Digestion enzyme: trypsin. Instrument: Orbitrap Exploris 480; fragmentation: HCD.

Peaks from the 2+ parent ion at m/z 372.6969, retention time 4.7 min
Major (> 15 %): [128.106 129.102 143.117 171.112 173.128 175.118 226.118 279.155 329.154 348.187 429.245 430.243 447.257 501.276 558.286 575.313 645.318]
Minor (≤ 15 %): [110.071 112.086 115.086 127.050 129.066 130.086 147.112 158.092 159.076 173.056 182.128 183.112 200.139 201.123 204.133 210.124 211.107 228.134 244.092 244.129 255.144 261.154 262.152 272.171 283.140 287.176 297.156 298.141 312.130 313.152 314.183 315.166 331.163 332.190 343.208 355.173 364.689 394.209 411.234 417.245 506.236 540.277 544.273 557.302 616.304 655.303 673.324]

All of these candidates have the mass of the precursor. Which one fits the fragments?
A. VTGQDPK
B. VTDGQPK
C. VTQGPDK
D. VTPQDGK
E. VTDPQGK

E, sequence VTDPQGK.

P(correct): 99%
Peak identities:
y1 +K 147.11
y2 +G 204.13
y3 +Q 332.19
y4 +P 429.25
y5 +D 544.27
y6 +T 645.32
b2 +VT 201.12
y1-H2O 129.10
y1-NH3 130.09
y3-H2O 314.18
y3-NH3 315.17
y4-H2O 411.23
b2-H2O 183.11
b3-H2O 298.14
a2 173.13
internal PQG 283.14